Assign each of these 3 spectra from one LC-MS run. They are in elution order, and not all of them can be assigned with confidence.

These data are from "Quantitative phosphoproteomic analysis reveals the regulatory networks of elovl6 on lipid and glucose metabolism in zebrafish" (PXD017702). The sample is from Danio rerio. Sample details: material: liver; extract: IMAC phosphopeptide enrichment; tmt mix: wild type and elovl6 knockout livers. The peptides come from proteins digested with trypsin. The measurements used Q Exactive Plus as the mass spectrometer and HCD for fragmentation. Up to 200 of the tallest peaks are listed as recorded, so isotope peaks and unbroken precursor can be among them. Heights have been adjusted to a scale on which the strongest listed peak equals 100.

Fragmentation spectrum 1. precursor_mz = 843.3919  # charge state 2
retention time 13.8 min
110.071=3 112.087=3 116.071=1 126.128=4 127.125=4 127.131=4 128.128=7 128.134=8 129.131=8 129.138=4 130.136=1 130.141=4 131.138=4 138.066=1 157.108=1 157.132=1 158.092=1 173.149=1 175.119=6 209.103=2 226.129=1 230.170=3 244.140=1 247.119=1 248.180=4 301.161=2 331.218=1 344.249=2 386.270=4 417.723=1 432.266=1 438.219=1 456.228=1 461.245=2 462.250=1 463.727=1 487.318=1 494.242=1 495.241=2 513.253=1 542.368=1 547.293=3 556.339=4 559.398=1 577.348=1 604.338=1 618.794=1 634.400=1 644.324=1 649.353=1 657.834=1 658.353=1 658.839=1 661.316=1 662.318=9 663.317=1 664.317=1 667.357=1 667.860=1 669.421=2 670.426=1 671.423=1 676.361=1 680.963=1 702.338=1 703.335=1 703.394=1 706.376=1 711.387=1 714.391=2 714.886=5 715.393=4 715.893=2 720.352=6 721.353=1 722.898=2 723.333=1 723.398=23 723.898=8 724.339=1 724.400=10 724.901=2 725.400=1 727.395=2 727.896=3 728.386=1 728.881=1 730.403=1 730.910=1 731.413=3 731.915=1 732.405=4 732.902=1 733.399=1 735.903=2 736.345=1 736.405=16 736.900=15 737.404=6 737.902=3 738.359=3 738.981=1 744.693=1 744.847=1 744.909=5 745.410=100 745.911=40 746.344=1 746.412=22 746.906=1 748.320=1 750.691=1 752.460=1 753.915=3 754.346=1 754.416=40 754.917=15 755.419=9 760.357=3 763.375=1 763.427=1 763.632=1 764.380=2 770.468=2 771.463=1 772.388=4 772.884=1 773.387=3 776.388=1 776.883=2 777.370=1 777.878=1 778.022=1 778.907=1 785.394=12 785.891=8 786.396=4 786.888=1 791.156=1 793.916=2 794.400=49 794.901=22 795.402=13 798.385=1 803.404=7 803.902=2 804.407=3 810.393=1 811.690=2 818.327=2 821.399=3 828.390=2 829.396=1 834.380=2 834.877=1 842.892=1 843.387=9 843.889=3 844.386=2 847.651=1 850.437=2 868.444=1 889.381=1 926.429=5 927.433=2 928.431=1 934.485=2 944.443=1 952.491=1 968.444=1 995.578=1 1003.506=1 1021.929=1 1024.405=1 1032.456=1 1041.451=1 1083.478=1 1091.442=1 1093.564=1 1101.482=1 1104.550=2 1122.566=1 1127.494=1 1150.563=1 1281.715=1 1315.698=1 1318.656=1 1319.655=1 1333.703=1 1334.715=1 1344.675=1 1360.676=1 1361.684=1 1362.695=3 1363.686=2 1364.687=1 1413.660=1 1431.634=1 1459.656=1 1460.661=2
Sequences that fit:
1. (tmt)-RTS(ph)LTPQGHGS(ph)R 0.70
2. (tmt)-RT(ph)SLTPQGHGS(ph)R 0.30
Measured neutral mass: 1684.769 Da
Fragment matches (top candidate): Imm-H at 110.071; Imm-R-NH3 at 112.087; reporter at 126.128; reporter at 127.125; reporter at 127.131; reporter at 128.128; reporter at 128.134; reporter at 129.131; reporter at 129.138; reporter at 130.136; reporter at 130.141; reporter at 131.138; y1-H2O at 157.108; y1-NH3 at 158.092; y1 at 175.119; cleaved tag at 230.170; y2-H3PO4 at 244.140; y3-H3PO4 at 301.161; b1 at 386.270; y4-H3PO4 at 438.219; b2 at 487.318; y5-H3PO4 at 495.241; b7++ at 547.293; b3-H3PO4 at 556.339; b9++ at 644.324; b4-H3PO4 at 669.421; b4-H3PO4 isotope at 670.426; y7-H3PO4 at 720.352; y7-H3PO4 isotope at 721.353; b5-H3PO4 at 770.468; precursor-H3PO4++ at 794.400; precursor-H3PO4++ isotope at 794.901; precursor-H3PO4++ 2nd isotope at 795.402; y7 at 818.327; y8-H3PO4 at 821.399; precursor-H2O++ at 834.380; precursor-H2O++ isotope at 834.877; precursor++ at 843.387; precursor++ isotope at 843.889; precursor++ 2nd isotope at 844.386; b5-H2O at 850.437; b5 at 868.444; y9-H3PO4 at 934.485; b7-H3PO4 at 995.578; y9 at 1032.456; b7 at 1093.564; y10-H3PO4 at 1101.482; b8 at 1150.563; b10 at 1344.675; b11-H3PO4 at 1413.660

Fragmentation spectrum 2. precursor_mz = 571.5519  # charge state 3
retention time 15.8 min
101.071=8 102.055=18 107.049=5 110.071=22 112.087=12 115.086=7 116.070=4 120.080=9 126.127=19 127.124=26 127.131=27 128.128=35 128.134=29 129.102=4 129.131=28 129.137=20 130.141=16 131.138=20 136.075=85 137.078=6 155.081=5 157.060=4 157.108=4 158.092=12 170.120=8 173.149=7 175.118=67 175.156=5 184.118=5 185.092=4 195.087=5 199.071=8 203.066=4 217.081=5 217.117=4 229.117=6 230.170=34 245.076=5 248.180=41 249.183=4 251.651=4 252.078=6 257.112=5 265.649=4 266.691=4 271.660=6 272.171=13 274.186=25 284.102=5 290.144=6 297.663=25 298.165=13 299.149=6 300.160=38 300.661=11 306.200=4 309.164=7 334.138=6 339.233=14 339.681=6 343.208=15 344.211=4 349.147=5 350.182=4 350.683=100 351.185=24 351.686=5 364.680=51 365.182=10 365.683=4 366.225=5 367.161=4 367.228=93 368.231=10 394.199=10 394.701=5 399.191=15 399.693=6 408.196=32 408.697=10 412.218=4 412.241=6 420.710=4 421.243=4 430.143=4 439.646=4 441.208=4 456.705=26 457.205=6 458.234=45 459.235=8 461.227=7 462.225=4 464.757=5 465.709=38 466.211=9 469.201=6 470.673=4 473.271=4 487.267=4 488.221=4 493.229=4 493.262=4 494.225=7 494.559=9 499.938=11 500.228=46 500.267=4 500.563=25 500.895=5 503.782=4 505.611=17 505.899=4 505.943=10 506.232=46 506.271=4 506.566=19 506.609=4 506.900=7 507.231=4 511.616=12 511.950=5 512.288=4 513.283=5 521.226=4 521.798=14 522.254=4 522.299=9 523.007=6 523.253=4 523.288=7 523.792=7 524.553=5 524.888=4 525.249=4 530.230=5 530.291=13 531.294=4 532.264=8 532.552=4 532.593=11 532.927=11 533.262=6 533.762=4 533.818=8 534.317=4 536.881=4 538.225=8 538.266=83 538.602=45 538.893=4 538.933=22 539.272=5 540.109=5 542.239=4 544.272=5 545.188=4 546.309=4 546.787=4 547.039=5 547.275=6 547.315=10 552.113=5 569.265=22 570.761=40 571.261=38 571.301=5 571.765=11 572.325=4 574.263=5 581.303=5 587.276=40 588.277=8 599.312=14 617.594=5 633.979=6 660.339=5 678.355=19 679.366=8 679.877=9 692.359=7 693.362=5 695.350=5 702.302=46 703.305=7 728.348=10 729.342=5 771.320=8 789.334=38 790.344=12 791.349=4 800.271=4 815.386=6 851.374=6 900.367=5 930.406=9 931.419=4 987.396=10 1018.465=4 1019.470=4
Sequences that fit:
1. (tmt)-HYS(ph)ESDEDS(ph)VR 0.99
PTMs: a TMT 6/10/11-plex tag on the N-terminus, phosphorylation on S3 and phosphorylation on S9 | Theoretical neutral mass: 1711.6331 Da | Measured neutral mass: 1711.634 Da | Residues whose order the peaks leave open: E4-S9
Fragment matches: Imm-E at 102.055; Imm-H at 110.071; Imm-R-NH3 at 112.087; reporter at 126.127; reporter at 127.124; reporter at 127.131; reporter at 128.128; reporter at 128.134; reporter at 129.131; reporter at 129.137; reporter at 130.141; reporter at 131.138; Imm-Y at 136.075; Imm-Y isotope at 137.078; y1-H2O at 157.108; y1-NH3 at 158.092; y1 at 175.118; b1++ at 184.118; int ES-H2O at 199.071; int SD at 203.066; int ES at 217.081; cleaved tag at 230.170; int DE at 245.076; b2++ at 265.649; y2 at 274.186; b3-H3PO4++ at 300.160; b3-H3PO4++ isotope at 300.661; a1 at 339.233; y3-H3PO4 at 343.208; y3-H3PO4 isotope at 344.211; b3++ at 349.147; b4-H3PO4++ at 364.680; b4-H3PO4++ isotope at 365.182; b4-H3PO4++ 2nd isotope at 365.683; b1 at 367.228; b1 isotope at 368.231; b5-H3PO4++ at 408.196; b5-H3PO4++ isotope at 408.697; y4-H3PO4 at 458.234; y4-H3PO4 isotope at 459.235; b6-H3PO4++ at 465.709; b6-H3PO4++ isotope at 466.211; b7-H3PO4++ at 530.230; b2 at 530.291; b2 isotope at 531.294; precursor-H3PO4+++ at 538.893; y5-H3PO4 at 587.276; y5-H3PO4 isotope at 588.277; b3-H3PO4 at 599.312; y6-H3PO4 at 702.302; y6-H3PO4 isotope at 703.305; b4-H3PO4 at 728.348; y7-H3PO4 at 789.334; y7-H3PO4 isotope at 790.344; y7-H3PO4 2nd isotope at 791.349; b5-H3PO4 at 815.386; b6-H3PO4 at 930.406

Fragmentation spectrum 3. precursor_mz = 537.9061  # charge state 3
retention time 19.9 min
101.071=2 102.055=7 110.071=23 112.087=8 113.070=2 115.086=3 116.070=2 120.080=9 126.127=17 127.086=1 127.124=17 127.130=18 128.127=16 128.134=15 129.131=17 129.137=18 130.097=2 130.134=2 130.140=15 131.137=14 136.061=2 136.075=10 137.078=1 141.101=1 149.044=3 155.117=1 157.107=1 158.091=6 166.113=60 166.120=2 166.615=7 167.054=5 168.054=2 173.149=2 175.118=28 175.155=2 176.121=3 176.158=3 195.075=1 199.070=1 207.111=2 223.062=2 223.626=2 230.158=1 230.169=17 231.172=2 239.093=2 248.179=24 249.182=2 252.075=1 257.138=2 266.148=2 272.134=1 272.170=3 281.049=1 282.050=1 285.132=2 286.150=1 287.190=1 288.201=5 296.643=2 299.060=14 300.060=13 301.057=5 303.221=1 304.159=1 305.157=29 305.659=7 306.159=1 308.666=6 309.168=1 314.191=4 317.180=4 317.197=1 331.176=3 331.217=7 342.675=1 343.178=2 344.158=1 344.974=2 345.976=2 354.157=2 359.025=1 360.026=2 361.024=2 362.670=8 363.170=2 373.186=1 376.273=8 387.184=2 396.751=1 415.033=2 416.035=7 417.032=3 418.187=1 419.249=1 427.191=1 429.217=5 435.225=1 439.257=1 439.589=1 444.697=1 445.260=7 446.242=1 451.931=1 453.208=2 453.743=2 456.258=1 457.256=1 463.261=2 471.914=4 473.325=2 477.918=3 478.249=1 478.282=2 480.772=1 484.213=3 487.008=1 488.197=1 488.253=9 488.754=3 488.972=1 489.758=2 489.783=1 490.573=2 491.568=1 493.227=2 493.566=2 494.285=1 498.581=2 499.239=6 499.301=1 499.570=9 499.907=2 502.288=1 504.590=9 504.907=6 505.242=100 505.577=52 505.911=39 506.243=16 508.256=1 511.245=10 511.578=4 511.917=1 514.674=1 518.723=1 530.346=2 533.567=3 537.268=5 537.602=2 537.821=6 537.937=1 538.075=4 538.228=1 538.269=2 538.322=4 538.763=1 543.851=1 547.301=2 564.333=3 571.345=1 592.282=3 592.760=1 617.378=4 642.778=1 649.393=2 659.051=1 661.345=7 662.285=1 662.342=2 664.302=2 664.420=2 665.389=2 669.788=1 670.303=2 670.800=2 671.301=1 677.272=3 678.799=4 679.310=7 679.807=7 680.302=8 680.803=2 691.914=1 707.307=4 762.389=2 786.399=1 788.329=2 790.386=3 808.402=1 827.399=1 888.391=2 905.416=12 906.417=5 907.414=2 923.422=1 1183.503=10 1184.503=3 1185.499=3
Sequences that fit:
1. (tmt)-TFS(ph)NEDYDRR 0.90
2. (tmt)-T(ph)FSNEDYDRR 0.10
PTMs: a TMT 6/10/11-plex tag on the N-terminus and phosphorylation on S3 | Theoretical neutral mass: 1610.6929 Da | Measured neutral mass: 1610.696 Da | Residues whose order the peaks leave open: none
Fragment matches (top candidate): Imm-E at 102.055; Imm-R-NH3 at 112.087; Imm-F at 120.080; reporter at 126.127; reporter at 127.124; reporter at 127.130; reporter at 128.127; reporter at 128.134; reporter at 129.131; reporter at 129.137; reporter at 130.134; reporter at 130.140; reporter at 131.137; Imm-Y at 136.075; Imm-Y isotope at 137.078; y1-H2O at 157.107; y1-NH3 at 158.091; y2++ at 166.113; y2++ isotope at 166.615; y1 at 175.118; y1 isotope at 176.121; y3++ at 223.626; cleaved tag at 230.169; cleaved tag isotope at 231.172; int DR at 272.134; y4-NH3++ at 296.643; a1 at 303.221; y4++ at 305.157; y4++ isotope at 305.659; y4++ 2nd isotope at 306.159; y2-NH3 at 314.191; b1 at 331.217; y5-NH3++ at 354.157; y5++ at 362.670; y5++ isotope at 363.170; y6-H2O++ at 418.187; y6++ at 427.191; y3-NH3 at 429.217; y3 at 446.242; b2 at 478.282; y7++ at 484.213; precursor-H3PO4+++ at 505.242; precursor-H3PO4+++ isotope at 505.577; precursor-H3PO4+++ 2nd isotope at 505.911; precursor-H3PO4+++ 3rd isotope at 506.243; y8-H3PO4++ at 518.723; b3-H3PO4 at 547.301; y4-NH3 at 592.282; b4-H3PO4 at 661.345; b9-H3PO4++ at 670.303; b9-H3PO4++ isotope at 670.800; b9-H3PO4++ 2nd isotope at 671.301; y5-NH3 at 707.307; b5-H3PO4 at 790.386; b6-H3PO4 at 905.416; b6-H3PO4 isotope at 906.417; b6-H3PO4 2nd isotope at 907.414; b8-H3PO4 at 1183.503; b8-H3PO4 isotope at 1184.503; b8-H3PO4 2nd isotope at 1185.499